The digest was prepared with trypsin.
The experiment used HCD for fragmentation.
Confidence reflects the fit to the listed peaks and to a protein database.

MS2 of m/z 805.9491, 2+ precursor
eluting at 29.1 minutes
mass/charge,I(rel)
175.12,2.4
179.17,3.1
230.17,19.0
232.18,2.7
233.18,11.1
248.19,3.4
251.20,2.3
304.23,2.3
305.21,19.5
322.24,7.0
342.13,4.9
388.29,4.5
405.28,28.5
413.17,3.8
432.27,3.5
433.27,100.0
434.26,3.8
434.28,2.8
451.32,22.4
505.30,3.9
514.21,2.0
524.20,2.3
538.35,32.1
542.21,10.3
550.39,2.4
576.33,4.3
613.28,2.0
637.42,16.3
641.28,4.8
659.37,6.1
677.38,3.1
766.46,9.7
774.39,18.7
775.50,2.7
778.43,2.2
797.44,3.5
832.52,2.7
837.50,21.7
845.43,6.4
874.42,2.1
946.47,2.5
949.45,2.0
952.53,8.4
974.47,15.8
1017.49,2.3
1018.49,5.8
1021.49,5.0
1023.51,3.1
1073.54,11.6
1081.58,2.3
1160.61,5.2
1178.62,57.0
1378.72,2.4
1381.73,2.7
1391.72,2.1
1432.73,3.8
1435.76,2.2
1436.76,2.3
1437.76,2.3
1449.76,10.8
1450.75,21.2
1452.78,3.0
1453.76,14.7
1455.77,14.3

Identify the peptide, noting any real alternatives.
(tmtpro)-QPEDAEVSK(tmtpro) (prob. 0.99)

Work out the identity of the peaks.
305.21 (cleaved tag), 342.13 (PED internal), 405.28 (a1), 413.17 (PEDA internal), 433.27 (b1), 451.32 (y1), 538.35 (y2), 542.21 (PEDAE internal), 637.42 (y3), 641.28 (PEDAEV internal), 659.37 (b3), 766.46 (y4), 774.39 (b4), 797.44 (prec-NH3(2+)), 837.50 (y5), 845.43 (b5), 952.53 (y6), 974.47 (b6), 1073.54 (b7), 1081.58 (y7), 1160.61 (y8-H2O), 1178.62 (y8)

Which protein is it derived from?
Protein capicua homolog (CIC, Q96RK0, Homo sapiens), residues 378 to 386.

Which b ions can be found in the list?
b1, b3, b4, b5, b6 and b7.

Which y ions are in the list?
y1, y2, y3, y4, y5, y6, y7 and y8.

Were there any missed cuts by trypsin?
It has none.